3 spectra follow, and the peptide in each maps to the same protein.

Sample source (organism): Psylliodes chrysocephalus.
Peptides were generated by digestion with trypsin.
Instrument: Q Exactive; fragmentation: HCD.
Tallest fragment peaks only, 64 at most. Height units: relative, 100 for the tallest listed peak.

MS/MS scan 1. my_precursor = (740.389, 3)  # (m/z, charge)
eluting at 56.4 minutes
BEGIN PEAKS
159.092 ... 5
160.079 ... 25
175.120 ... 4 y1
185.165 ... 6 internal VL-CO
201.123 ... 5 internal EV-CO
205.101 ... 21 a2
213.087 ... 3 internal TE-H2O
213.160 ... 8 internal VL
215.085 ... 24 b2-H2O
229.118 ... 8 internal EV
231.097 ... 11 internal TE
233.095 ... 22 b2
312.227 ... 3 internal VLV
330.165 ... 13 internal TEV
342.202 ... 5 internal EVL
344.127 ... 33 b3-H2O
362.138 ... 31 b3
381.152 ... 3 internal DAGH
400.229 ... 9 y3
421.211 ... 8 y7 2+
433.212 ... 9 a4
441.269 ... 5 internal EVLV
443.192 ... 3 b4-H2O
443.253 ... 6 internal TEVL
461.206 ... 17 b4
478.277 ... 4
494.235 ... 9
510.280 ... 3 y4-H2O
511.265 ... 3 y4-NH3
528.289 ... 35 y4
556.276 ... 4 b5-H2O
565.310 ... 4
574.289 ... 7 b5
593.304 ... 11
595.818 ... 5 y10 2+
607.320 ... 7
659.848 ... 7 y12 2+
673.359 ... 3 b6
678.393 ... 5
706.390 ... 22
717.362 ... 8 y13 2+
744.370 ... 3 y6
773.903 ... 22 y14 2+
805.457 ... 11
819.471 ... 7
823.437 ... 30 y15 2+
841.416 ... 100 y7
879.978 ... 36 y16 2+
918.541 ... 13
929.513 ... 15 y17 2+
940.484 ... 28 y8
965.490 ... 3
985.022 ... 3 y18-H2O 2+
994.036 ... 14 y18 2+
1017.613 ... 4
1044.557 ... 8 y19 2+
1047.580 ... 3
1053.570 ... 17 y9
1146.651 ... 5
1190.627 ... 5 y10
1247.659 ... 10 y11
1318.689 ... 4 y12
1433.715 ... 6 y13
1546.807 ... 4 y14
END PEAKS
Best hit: MTEVLVIDAGHLVPTDQPQR
Chance of being right: 0.99
Next best: none

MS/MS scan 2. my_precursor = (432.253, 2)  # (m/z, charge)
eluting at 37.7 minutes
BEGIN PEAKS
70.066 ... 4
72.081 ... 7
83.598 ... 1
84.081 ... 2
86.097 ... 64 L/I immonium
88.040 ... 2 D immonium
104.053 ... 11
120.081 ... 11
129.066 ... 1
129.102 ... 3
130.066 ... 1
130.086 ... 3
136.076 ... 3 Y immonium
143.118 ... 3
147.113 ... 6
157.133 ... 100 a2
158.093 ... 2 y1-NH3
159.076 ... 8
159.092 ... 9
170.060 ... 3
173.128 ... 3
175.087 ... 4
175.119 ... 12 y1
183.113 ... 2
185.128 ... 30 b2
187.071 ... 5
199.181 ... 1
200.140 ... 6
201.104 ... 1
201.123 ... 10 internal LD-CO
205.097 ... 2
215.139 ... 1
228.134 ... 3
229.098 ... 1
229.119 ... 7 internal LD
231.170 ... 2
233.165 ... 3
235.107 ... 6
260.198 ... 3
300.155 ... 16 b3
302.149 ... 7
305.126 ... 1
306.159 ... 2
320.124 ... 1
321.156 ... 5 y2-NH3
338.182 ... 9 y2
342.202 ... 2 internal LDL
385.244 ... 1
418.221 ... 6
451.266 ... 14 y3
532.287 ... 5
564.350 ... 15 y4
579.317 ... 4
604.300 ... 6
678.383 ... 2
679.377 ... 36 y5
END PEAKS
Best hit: ALDLIYR
Chance of being right: 0.98
Next best: none

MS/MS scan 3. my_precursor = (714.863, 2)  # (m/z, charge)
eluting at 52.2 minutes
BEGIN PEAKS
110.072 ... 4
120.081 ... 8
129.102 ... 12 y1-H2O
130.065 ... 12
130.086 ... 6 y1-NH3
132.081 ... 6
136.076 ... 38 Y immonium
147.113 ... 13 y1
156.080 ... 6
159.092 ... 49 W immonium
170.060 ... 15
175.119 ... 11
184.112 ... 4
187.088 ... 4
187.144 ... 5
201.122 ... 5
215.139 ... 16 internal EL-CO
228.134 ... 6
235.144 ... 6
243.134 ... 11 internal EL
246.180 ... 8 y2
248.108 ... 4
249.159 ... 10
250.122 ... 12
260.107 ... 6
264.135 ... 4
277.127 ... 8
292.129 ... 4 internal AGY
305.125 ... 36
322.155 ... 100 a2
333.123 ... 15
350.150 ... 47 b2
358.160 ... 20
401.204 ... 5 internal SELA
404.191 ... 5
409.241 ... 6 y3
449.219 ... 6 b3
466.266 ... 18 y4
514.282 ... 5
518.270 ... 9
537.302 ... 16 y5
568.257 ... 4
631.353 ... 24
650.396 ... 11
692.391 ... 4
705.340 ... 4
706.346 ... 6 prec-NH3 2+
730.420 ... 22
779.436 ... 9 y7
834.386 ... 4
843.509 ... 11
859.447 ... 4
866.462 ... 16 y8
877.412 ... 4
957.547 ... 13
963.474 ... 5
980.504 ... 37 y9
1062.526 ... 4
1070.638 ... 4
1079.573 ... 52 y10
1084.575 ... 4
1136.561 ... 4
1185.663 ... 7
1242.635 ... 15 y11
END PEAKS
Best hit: WYVNSELAGYVK
Chance of being right: 0.99
Next best: none

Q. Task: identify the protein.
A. Serine carboxypeptidase (PSYICH_LOCUS3884, A0A9P0CPU7).

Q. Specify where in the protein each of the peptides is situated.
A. WYVNSELAGYVK (405-416), MTEVLVIDAGHLVPTDQPQR (421-440), ALDLIYR (441-447).

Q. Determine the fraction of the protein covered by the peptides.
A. 9% of the protein: 39 of 455 residues.